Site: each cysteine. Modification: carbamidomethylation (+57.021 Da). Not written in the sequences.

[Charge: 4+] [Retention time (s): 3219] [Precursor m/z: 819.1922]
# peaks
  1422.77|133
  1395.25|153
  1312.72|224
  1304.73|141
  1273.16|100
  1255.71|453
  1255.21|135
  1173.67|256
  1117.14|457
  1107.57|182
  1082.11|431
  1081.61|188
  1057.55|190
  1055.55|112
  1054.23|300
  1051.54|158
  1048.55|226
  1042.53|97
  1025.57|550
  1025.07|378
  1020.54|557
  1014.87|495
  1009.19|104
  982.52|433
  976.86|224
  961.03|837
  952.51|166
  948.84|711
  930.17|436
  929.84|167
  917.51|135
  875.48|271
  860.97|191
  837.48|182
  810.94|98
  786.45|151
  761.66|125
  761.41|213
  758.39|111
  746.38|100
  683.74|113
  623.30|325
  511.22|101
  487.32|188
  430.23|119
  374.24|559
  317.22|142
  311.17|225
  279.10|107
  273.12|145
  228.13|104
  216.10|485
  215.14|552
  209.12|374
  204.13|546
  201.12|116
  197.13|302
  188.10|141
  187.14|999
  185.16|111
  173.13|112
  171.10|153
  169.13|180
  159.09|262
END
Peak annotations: 204.13: y2 | 317.22: y3 | 374.24: y4 | 487.32: y5 | 786.45: y8 | 1020.54: y10 | 1107.57: y11 | 860.97: y17 2+ | 917.51: y18 2+ | 961.03: y19 2+ | 1025.07: y20 2+ | 1081.61: y21 2+ | 1117.14: y22 2+ | 1173.67: y23 2+ | 1255.21: y24 2+ | 1312.72: y25 2+ | 875.48: y25 3+ | 929.84: y26 3+ | 1422.77: y27 2+ | 948.84: y27 3+ | 982.52: y28 3+ | 1054.23: y30 3+ | 215.14: b2 | 430.23: b4 | 1273.16: b24 2+ | 952.51: y19-NH3 2+ | 197.13: b2-H2O | 311.17: b3-H2O | 187.14: a2 | 173.13: int. SL-CO | 188.10: int. TN-CO | 201.12: int. SL | 216.10: int. TN | 228.13: int. GIG | 273.12: int. NTG | 279.10: int. YD | 930.17: y26 3+ isotope | 1025.57: y20 2+ isotope | 1082.11: y21 2+ isotope
Best hit: LTNTGYDYLALKSLTLRGSVSSFGNQIGIGK (99%)
Explained intensity: 72%
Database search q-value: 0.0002
Observed mass: 3272.740 Da
Stretches of unproven order: T15-V20, S22-F23, N25-Q26, G30-K31

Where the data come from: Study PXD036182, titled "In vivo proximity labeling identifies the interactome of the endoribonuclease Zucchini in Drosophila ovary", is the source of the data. Taxonomy: Drosophila melanogaster. The sample: material: ovary; extract: streptavidin-enriched biotinylated peptides. Protease for the digest: trypsin. The peptide ions were fragmented by HCD; the mass spectrometer was Orbitrap Eclipse.